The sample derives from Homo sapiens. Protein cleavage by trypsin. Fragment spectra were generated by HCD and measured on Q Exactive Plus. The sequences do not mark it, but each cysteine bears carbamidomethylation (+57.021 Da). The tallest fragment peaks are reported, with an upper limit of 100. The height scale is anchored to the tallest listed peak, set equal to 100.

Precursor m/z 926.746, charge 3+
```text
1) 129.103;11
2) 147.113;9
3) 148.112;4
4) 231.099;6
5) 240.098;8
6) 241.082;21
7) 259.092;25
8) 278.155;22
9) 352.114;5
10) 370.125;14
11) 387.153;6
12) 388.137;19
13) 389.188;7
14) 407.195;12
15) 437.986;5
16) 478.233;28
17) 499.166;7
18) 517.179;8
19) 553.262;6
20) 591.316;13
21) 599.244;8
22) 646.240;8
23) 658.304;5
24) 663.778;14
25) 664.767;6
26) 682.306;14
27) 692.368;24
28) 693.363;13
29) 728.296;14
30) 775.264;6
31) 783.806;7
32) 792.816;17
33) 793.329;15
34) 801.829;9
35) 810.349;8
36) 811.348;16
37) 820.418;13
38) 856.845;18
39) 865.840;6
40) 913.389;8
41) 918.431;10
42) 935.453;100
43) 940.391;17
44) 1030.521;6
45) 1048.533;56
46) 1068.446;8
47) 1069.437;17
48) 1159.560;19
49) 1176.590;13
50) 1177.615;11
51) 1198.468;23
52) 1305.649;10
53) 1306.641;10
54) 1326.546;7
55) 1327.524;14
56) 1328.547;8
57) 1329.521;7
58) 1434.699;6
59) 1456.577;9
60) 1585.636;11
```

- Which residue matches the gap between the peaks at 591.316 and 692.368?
  Peak-to-peak difference 101.052; matches threonine (T), residue mass 101.048.

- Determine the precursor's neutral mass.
  In daltons, 2777.216, from (m/z − 1.00728) × 3.

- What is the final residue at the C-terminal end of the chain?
  The residue is lysine (K).

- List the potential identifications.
  QPSKEEEEEEEEEQLN(+0.98)QTLAEMK (fairly confident)

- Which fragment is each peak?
  129.103	y1-H2O
147.113	y1
231.099	internal-EE-CO
241.082	internal-EE-H2O
259.092	internal-EE
278.155	y2
370.125	internal-EEE-H2O
387.153	internal-EEQ
388.137	internal-EEE
389.188	y3-H2O
407.195	y3
478.233	y4
517.179	internal-EEEE
553.262	b5-NH3
591.316	y5
599.244	b10-H2O++
663.778	b11-H2O++
682.306	b6-NH3
692.368	y6
728.296	b12-H2O++
792.816	b13-H2O++
801.829	b13++
810.349	b7-H2O
811.348	b7-NH3
820.418	y7
856.845	b14-H2O++
865.840	b14++
913.389	b15-H2O++
918.431	y8-NH3
935.453	y8
940.391	b8-NH3
1030.521	y9-H2O
1048.533	y9
1068.446	b9-H2O
1069.437	b9-NH3
1159.560	y10-NH3
1176.590	y10
1198.468	b10-NH3
1305.649	y11
1306.641	y11 isotope
1326.546	b11-H2O
1327.524	b11-NH3
1434.699	y12
1456.577	b12-NH3

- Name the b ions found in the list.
  b13 and b14.

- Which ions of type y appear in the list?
  y1, y2, y3, y4, y5, y6, y7, y8, y9, y10, y11 and y12.

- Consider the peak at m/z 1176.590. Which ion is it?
  m/z 1176.590: y10, the last 10 residues (QLNQTLAEMK), charge 1+.